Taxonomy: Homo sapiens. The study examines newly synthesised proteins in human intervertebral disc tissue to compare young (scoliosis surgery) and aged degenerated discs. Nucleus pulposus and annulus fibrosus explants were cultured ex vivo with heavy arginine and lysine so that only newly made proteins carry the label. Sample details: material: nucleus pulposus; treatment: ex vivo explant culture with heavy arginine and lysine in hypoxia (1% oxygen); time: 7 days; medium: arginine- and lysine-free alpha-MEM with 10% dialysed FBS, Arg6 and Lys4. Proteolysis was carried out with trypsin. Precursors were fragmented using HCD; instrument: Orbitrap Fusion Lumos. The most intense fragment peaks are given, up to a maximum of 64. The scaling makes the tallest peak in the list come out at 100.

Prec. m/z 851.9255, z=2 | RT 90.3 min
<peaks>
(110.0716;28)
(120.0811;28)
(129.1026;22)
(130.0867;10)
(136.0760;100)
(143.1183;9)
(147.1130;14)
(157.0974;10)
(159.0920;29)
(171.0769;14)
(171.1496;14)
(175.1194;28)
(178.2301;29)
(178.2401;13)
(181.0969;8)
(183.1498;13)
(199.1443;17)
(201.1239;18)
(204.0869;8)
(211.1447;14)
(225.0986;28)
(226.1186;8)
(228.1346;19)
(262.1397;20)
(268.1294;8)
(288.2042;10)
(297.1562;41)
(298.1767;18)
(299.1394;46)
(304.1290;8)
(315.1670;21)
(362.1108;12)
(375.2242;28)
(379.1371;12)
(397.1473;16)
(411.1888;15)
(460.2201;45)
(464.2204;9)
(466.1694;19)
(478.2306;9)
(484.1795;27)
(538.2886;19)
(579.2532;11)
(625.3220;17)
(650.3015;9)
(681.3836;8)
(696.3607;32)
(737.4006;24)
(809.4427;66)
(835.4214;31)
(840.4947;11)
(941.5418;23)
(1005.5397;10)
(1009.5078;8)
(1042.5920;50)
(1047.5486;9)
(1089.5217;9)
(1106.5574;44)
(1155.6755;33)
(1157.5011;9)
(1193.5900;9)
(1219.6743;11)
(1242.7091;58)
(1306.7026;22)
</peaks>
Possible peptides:
* DSH(+57.02)SLTTNIM(+15.99)EILR	very low
Neutral mass: 1701.836 Da
Peak labels:
m/z 110.0716: H immonium
m/z 175.1194: y1
m/z 288.2042: y2
m/z 379.1371: b3-H2O
m/z 397.1473: b3
m/z 466.1694: b4-H2O
m/z 484.1795: b4
m/z 579.2532: b5-H2O
m/z 840.4947: y7-CH4SO
m/z 941.5418: y8-CH4SO
m/z 1005.5397: y8
m/z 1042.5920: y9-CH4SO
m/z 1155.6755: y10-CH4SO
m/z 1219.6743: y10
m/z 1242.7091: y11-CH4SO
m/z 1306.7026: y11